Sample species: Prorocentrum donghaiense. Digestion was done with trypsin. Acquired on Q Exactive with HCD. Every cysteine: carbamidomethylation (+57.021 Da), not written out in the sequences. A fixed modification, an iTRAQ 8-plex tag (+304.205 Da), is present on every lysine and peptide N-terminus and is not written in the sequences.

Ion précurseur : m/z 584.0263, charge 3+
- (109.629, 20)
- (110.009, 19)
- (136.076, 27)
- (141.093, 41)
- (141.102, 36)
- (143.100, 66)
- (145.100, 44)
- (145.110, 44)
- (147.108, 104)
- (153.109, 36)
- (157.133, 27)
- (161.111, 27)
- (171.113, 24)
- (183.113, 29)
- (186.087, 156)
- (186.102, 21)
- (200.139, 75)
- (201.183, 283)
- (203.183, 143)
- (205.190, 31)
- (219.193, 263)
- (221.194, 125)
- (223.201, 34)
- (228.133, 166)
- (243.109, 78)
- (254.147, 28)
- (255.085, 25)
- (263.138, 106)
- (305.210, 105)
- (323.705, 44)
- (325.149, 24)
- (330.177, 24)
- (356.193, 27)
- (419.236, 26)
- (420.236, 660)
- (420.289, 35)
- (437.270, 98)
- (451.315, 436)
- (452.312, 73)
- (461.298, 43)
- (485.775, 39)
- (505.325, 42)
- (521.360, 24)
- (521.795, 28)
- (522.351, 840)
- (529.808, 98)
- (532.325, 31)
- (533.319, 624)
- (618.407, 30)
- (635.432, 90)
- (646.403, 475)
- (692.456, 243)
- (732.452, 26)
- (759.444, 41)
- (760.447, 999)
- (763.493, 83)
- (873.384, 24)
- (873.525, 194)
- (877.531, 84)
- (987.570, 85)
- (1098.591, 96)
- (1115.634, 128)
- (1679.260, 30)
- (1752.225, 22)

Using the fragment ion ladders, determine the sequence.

With a charge of 3+, the precursor at m/z 584.0263 amounts to 1749.057 Da as a neutral molecule.

y series, read from the C-terminus, starting from water plus a proton (19.018):
y1 451.315: +432.297 = K(+304.21)
y2 522.351: +71.036 = A
y3 635.432: +113.081 = L/I
y4 692.456: +57.024 = G
y5 763.493: +71.037 = A
y6 877.531: +114.038 = N
The last y ion falls 872.53 short of MH+, which corresponds to a stretch that the mass alone does not identify

b ions: N-terminus first, starting mass one proton (1.007):
b1 420.236: +419.229 = D with the terminal +304.21
b2 533.319: +113.083 = L/I
b3 646.403: +113.084 = L/I
b4 760.447: +114.044 = N
b5 873.525: +113.078 = L/I
b6 987.570: +114.045 = N
b(n) 1115.634: +128.064 = perhaps Q, or A + G (order unknown)
Interval from the last b ion to the full peptide (MH+ less H2O): 616.42 = a stretch that the mass alone does not identify

With a calculated mass of 1749.061 Da, DLLNINAGIAK is the matched peptide. The steps do not tell L from I, so the letters chosen there are not shown by the ladders.

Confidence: 99%
Peak identities: 171.113 = internal GI, 186.087 = internal NA, 200.139 = internal LN-CO, 228.133 = internal LN, 243.109 = internal NAG, 305.210 = cleaved tag, 356.193 = internal INAG, 420.236 = b(1), 451.315 = y(1), 505.325 = a(2), 522.351 = y(2), 533.319 = b(2), 618.407 = a(3), 635.432 = y(3), 646.403 = b(3), 692.456 = y(4), 732.452 = a(4), 760.447 = b(4), 763.493 = y(5), 873.525 = b(5), 877.531 = y(6), 987.570 = b(6), 1098.591 = b(8)-NH3, 1115.634 = b(8)